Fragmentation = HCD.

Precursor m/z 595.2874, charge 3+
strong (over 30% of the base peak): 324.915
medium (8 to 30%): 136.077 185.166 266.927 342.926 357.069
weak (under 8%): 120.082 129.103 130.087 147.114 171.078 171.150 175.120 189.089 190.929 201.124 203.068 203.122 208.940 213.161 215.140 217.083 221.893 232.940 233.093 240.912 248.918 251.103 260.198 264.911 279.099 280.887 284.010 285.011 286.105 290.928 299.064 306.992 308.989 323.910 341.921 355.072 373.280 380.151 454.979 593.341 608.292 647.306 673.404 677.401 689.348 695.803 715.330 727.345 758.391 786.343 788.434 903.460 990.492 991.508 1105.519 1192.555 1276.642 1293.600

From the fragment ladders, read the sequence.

From precursor m/z 595.2874 and charge 3+, the neutral mass comes to 1782.840 Da.

y series | from C-terminus | start H2O + H+ (19.018):
y1 147.114: +128.096 = K
y2 260.198: +113.084 = L/I
y3 373.280: +113.082 = L/I
y5 673.404: +300.124 = perhaps H + Y, or N + W (order unknown)
y6 788.434: +115.030 = D
y7 903.460: +115.026 = D
y8 990.492: +87.032 = S
y9 1105.519: +115.027 = D
y10 1192.555: +87.036 = S
y11 1293.600: +101.045 = T
Beyond the last y ion, up to the whole peptide (MH+): 490.25 = a stretch that the mass alone does not identify

The steps fix [490.25 Da]TSDSDD[300.124 Da]LLK, where a mass stands for residues that they leave open. Leu and Ile weigh the same, so both are written L.

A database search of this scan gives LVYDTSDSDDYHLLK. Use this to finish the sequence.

490.25 Da is LVYD, whose residues add up to 490.243.
300.124 Da is YH, whose residues add up to 300.122.
The whole peptide comes to 1782.831 Da, against 1782.840 measured.

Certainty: 99%
Fragment ions:
  129.103 y1-H2O
  130.087 y1-NH3
  136.077 imm Y
  147.114 y1
  185.166 a2
  213.161 b2
  260.198 y2
  373.280 y3
  647.306 y11++
  673.404 y5
  786.343 y13++
  788.434 y6
  903.460 y7
  990.492 y8
  1105.519 y9
  1192.555 y10
  1293.600 y11